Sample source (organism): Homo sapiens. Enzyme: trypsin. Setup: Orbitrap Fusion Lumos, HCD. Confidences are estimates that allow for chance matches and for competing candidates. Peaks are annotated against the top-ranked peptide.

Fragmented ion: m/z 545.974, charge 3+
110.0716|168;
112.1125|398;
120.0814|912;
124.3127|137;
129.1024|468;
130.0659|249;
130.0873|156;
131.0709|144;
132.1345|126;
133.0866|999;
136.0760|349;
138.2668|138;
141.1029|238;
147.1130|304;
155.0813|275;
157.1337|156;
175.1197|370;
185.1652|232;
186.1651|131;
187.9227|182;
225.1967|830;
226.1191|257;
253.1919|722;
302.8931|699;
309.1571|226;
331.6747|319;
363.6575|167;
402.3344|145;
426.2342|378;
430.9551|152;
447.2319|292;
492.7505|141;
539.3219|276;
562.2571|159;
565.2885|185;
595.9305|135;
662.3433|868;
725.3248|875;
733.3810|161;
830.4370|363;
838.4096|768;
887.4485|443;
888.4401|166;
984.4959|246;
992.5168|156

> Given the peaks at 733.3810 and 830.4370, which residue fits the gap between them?
The difference is 97.0560, which corresponds to proline (P), residue mass 97.0528.

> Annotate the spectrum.
m/z 175.1197: y(1)+
m/z 565.2885: y(4)+
m/z 662.3433: y(5)+
m/z 331.6747: y(5)++
m/z 733.3810: y(6)+
m/z 830.4370: y(7)+
m/z 887.4485: y(8)+
m/z 984.4959: y(9)+
m/z 492.7505: y(9)++
m/z 226.1191: b(2)+
m/z 426.2342: b(4)+
m/z 539.3219: b(5)+
m/z 309.1571: b(3)-H2O+
m/z 120.0814: F immonium

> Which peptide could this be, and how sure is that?
1. PQTVILPGPAPWGFR	high

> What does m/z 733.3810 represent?
Peak at m/z 733.3810, assigned y(6)+: the last 6 residues (APWGFR), charge 1+.

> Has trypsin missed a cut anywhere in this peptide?
None.

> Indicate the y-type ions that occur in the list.
y1, y4, y5, y6, y7, y8 and y9.

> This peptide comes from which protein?
PDZ and LIM domain protein 3 (PDLIM3, Q53GG5), residues 2 to 16.